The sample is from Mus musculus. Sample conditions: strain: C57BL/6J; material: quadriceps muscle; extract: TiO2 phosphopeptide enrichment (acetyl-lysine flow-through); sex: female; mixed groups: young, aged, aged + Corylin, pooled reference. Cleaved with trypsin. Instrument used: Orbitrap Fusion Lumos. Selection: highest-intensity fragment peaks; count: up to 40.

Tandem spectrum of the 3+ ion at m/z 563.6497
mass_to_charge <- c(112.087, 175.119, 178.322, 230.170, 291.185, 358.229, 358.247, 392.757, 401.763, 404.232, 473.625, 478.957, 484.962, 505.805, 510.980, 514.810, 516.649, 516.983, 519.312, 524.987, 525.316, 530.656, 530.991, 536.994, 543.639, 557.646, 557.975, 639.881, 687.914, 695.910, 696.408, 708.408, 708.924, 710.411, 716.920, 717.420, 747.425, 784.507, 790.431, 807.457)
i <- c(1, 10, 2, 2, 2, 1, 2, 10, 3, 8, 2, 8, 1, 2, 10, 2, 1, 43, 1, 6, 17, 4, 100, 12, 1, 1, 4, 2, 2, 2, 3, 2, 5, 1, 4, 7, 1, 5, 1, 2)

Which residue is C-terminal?
Arginine (R)

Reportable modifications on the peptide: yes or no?
Yes, it carries a TMT 6/10/11-plex tag on the N-terminus, a TMT 6/10/11-plex tag on K2 and phosphorylation on S3.

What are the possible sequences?
(+229.16)-QK(+229.16)S(+79.97)PEIHRR
Conf.: near certain
Not ruled out: none in contention

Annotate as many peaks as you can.
immonium R-NH3 112.09, y1 175.12, tag ion 230.17, y4++ 291.19, b1 358.23, b2++ 358.25, b3-H3PO4++ 392.76, y6++ 404.23, b5-H3PO4++ 505.81, precursor-H3PO4+++ 530.99, precursor-H2O+++ 557.65, precursor-NH3+++ 557.98, b8-H3PO4++ 708.92, y5 710.41, b3-H3PO4 784.51, y6-NH3 790.43, y6 807.46

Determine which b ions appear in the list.
b1 and b2.